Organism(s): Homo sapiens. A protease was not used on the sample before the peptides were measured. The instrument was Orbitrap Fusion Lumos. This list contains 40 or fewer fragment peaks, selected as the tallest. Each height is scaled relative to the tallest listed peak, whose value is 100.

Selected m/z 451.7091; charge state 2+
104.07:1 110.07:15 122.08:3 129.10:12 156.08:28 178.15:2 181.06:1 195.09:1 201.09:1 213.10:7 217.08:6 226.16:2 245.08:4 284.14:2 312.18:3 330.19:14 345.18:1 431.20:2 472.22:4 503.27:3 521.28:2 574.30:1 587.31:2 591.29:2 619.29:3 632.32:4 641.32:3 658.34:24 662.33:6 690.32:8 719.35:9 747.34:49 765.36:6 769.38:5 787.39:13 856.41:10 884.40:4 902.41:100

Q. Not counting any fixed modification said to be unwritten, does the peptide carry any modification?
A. No, none to report.

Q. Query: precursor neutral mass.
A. A neutral mass of 901.404 Da follows from (m/z − 1.00728) × 2.

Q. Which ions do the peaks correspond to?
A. 902.41 parent | 747.34 b7 | 156.08 y1 | 658.34 y6 | 110.07 immonium H | 787.39 y7 | 719.35 a7 | 690.32 b6 | 213.10 y2 | 217.08 a2 | 662.33 a6 | 769.38 y7-H2O | 245.08 b2 | 472.22 b4 | 619.29 b5 | 641.32 y6-NH3 | 431.20 y4 | 284.14 y3 | 587.31 y5 | 591.29 a5 | 195.09 y2-H2O | 201.09 internal-EA

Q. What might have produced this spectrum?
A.
1) DEARFAGH, probability 99%

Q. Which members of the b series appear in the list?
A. b2, b4, b5, b6 and b7.

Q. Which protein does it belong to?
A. Gamma-enolase (ENO2, P09104), residues 419 to 426.

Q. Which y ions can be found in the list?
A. y1, y2, y3, y4, y5, y6 and y7.